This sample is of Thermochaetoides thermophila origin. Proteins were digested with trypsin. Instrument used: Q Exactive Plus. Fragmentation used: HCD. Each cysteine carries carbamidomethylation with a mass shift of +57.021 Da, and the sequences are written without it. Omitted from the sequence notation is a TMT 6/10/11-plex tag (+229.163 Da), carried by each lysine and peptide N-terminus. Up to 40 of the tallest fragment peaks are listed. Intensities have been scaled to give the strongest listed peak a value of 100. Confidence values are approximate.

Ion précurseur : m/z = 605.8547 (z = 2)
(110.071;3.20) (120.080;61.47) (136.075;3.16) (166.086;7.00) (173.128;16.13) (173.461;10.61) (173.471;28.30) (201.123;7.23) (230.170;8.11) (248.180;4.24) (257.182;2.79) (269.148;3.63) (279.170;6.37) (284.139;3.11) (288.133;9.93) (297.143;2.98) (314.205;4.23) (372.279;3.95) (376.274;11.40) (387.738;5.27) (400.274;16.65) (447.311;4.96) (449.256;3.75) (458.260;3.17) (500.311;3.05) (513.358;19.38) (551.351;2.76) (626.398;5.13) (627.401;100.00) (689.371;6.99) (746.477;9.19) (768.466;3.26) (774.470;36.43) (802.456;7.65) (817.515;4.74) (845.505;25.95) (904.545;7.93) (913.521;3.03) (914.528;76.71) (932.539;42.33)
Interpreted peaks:
| m/z | ion |
|---|---|
| 166.086 | y_1 +F |
| 279.170 | y_2 +I |
| 400.274 | b_2 +GI |
| 513.358 | b_3 +L |
| 627.401 | b_4 +N |
| 774.470 | b_5 +F |
| 845.505 | b_6 +A |
| 932.539 | b_7 +S |
| 914.528 | b_7-18 |
| 372.279 | a_2 |
| 746.477 | a_5 |
| 817.515 | a_6 |
| 904.545 | a_7 |
| 173.128 | internal SI-28 |
| 201.123 | internal SI |
| 120.080 | imm F |
| 230.170 | intact tag |
Candidate peptides:
* GILNFASIF [firm]
Modified residues: only the fixed ones; Calculated monoisotopic mass: 1209.6960 Da; Share of listed intensity explained: 77%; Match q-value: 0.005; Protein match: Probable alpha/beta-glucosidase agdC (CTHT_0050770, G0SD45); Position in protein: 634-642; Precursor neutral mass: 1209.695 Da; Termini: one end was not made by the enzyme; Order not shown by the fragments: G1-I2